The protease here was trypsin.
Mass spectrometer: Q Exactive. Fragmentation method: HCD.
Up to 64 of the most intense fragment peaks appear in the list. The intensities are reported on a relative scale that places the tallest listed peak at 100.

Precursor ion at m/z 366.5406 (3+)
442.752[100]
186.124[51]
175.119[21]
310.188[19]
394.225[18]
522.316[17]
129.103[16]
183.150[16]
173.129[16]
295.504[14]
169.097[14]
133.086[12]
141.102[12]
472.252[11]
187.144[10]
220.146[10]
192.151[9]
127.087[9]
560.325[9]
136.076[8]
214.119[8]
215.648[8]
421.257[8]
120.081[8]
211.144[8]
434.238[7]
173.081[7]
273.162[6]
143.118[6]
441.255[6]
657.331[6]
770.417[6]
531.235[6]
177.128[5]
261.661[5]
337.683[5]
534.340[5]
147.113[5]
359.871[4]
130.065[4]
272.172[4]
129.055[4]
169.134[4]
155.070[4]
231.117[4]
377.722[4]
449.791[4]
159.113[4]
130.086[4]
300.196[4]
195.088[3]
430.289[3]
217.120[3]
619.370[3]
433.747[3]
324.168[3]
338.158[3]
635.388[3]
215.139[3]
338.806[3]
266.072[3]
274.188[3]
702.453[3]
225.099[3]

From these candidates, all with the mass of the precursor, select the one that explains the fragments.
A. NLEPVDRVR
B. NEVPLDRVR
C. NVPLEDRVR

C fits best. Per candidate, the matched b and y ions number 5 for A, 5 for B and 9 for C.

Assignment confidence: 0.99
Assigned peaks: 175.12 -> y1 | 183.15 -> int. PL-28 | 186.12 -> a2 | 211.14 -> int. PL | 214.12 -> b2 | 215.65 -> y3^2 | 273.16 -> y4^2 | 274.19 -> y2 | 295.50 -> y7^3 | 337.68 -> y5^2 | 394.23 -> y6^2 | 430.29 -> y3 | 433.75 -> y7-18^2 | 434.24 -> y7-17^2 | 442.75 -> y7^2 | 657.33 -> y5-17 | 770.42 -> y6-17